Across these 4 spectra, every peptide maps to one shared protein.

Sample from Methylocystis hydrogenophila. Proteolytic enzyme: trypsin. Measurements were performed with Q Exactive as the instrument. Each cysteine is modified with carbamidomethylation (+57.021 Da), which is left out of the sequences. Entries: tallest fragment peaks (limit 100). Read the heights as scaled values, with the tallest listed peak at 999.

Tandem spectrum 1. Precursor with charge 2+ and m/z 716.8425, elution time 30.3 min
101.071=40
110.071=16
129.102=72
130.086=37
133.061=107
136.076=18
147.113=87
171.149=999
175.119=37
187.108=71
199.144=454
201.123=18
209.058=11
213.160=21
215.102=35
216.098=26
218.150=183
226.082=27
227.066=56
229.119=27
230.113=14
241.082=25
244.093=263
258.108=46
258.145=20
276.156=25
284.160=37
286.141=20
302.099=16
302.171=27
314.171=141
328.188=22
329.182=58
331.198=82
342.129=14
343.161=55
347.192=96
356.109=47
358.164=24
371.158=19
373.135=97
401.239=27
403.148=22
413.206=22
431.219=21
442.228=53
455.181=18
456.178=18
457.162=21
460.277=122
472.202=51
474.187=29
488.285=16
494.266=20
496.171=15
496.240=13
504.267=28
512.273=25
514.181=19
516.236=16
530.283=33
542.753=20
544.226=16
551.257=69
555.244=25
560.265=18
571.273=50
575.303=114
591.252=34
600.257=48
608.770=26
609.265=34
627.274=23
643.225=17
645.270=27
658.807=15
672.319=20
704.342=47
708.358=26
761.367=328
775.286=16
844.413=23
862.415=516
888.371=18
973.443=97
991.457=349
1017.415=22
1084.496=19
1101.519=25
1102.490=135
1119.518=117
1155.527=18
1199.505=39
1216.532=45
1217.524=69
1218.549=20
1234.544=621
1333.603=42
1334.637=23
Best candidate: VVDQETGEDLEAK - 99%
Explained peaks: [(101.071, "Q immonium"), (129.102, "y1-H2O"), (130.086, "y1-NH3"), (147.113, "y1"), (171.149, "a2"), (187.108, "internal VD-CO"), (199.144, "b2"), (201.123, "y2-NH3"), (215.102, "internal VD"), (216.098, "internal DQ-CO"), (218.150, "y2"), (229.119, "internal DL"), (230.113, "internal QE-CO"), (244.093, "internal DQ"), (258.108, "internal QE"), (302.099, "internal GED"), (314.171, "b3"), (329.182, "y3-H2O"), (343.161, "internal VDQ"), (347.192, "y3"), (358.164, "internal EDL"), (373.135, "internal DQE"), (403.148, "internal TGED"), (442.228, "b4"), (460.277, "y4"), (472.202, "internal VDQE"), (551.257, "y10-H2O++"), (560.265, "y10++"), (571.273, "b5"), (575.303, "y5"), (608.770, "y11-H2O++"), (609.265, "y11-NH3++"), (672.319, "b6"), (704.342, "y6"), (761.367, "y7"), (862.415, "y8"), (973.443, "y9-H2O"), (991.457, "y9"), (1102.490, "y10-NH3"), (1119.518, "y10"), (1216.532, "y11-H2O"), (1217.524, "y11-NH3"), (1234.544, "y11"), (1333.603, "y12")]

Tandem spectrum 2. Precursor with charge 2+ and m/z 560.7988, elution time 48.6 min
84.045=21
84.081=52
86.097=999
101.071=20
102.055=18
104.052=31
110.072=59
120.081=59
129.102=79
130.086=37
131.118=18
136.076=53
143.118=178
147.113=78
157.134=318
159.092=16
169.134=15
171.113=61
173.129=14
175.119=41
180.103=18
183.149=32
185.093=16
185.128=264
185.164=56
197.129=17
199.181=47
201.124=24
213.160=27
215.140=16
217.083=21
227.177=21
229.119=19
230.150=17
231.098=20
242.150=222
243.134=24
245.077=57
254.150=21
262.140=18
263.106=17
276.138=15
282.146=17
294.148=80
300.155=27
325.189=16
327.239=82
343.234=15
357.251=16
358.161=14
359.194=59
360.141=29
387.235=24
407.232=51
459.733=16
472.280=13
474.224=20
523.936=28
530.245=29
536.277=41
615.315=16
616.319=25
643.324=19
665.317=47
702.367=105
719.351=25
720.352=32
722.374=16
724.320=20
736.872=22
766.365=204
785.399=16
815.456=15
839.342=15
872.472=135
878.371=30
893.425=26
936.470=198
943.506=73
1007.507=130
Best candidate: IAGITEEIM[Oxidation]K - 99%
Explained peaks: [(84.045, "E-H2O immonium"), (84.081, "K-NH3 immonium"), (86.097, "L/I immonium"), (102.055, "E immonium"), (104.052, "M immonium"), (129.102, "y1-H2O"), (130.086, "y1-NH3"), (143.118, "internal GI-CO"), (147.113, "y1"), (157.134, "a2"), (171.113, "internal GI"), (185.128, "b2"), (197.129, "internal IT-H2O"), (215.140, "internal IT"), (230.150, "y2-CH4SO"), (231.098, "internal TE"), (242.150, "b3"), (243.134, "internal EI"), (276.138, "y2-H2O"), (294.148, "y2"), (343.234, "y3-CH4SO"), (360.141, "internal TEE"), (407.232, "y3"), (459.733, "y8-H2O++"), (536.277, "y4"), (665.317, "y5"), (702.367, "y6-CH4SO"), (766.365, "y6"), (815.456, "y7-CH4SO"), (872.472, "y8-CH4SO"), (936.470, "y8"), (943.506, "y9-CH4SO"), (1007.507, "y9")]

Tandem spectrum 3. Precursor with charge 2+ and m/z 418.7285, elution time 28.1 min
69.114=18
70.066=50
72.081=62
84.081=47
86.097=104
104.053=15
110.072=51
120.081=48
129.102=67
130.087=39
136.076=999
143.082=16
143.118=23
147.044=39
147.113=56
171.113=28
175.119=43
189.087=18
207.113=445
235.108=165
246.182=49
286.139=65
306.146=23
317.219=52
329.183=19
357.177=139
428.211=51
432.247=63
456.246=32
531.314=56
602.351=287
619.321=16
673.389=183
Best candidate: YAAVDAVK - 99%
Explained peaks: [(72.081, "V immonium"), (84.081, "K-NH3 immonium"), (129.102, "y1-H2O"), (130.087, "y1-NH3"), (136.076, "Y immonium"), (143.082, "internal AA"), (143.118, "internal AV-CO"), (147.113, "y1"), (171.113, "internal AV"), (207.113, "a2"), (235.108, "b2"), (246.182, "y2"), (286.139, "internal AVD"), (306.146, "b3"), (317.219, "y3"), (357.177, "internal AAVD"), (432.247, "y4"), (531.314, "y5"), (602.351, "y6"), (673.389, "y7")]

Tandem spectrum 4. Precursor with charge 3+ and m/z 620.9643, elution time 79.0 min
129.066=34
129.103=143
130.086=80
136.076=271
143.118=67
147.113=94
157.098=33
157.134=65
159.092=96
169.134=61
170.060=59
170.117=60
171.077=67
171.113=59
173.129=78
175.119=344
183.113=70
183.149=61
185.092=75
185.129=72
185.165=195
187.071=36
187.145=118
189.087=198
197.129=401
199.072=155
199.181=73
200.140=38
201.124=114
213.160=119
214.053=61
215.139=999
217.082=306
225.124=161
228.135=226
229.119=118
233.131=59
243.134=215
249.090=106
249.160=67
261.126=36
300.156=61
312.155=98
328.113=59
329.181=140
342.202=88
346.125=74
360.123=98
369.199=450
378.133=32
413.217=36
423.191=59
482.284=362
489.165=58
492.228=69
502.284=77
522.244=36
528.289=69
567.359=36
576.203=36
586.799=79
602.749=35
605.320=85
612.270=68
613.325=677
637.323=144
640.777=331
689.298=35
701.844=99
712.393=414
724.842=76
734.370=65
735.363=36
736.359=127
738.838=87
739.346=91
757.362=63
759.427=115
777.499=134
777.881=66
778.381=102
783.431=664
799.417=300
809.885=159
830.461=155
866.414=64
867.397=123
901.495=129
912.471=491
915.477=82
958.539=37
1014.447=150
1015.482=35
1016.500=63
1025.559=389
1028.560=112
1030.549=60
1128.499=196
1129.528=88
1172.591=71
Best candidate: ELSEETM[Oxidation]LEAVMLGHR - 99%
Explained peaks: [(143.118, "internal AV-CO"), (171.113, "internal AV"), (173.129, "internal LS-CO"), (175.119, "y1"), (183.113, "internal LS-H2O"), (189.087, "internal SE-CO"), (199.072, "internal SE-H2O"), (201.124, "internal LS"), (215.139, "a2"), (217.082, "internal SE"), (225.124, "b2-H2O"), (233.131, "y4-NH3++"), (243.134, "b2"), (249.090, "internal TM[Oxidation]"), (261.126, "internal M[Oxidation]L"), (300.156, "internal EAV"), (312.155, "b3-H2O"), (328.113, "internal SEE-H2O"), (346.125, "internal SEE"), (360.123, "internal ETM[Oxidation]-H2O"), (369.199, "y3"), (378.133, "internal ETM[Oxidation]"), (482.284, "y4"), (586.799, "y10++"), (605.320, "y11-CH4SO++"), (613.325, "y5"), (637.323, "y11++"), (689.298, "b6"), (701.844, "y12++"), (712.393, "y6"), (757.362, "y13-H2O++"), (777.881, "y14-CH4SO++"), (778.381, "y14-CH4SO++ iso1"), (783.431, "y7"), (809.885, "y14++"), (912.471, "y8"), (1025.559, "y9"), (1172.591, "y10")]

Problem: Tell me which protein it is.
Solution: Polyribonucleotide nucleotidyltransferase (pnp, A0ABX6EIL4, Methylocystis rosea).

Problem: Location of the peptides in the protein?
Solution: ELSEETMLEAVMLGHR (195-210), YAAVDAVK (266-273), IAGITEEIMK (512-521), VVDQETGEDLEAK (692-704).

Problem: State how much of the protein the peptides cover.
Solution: 47/716 residues (7%).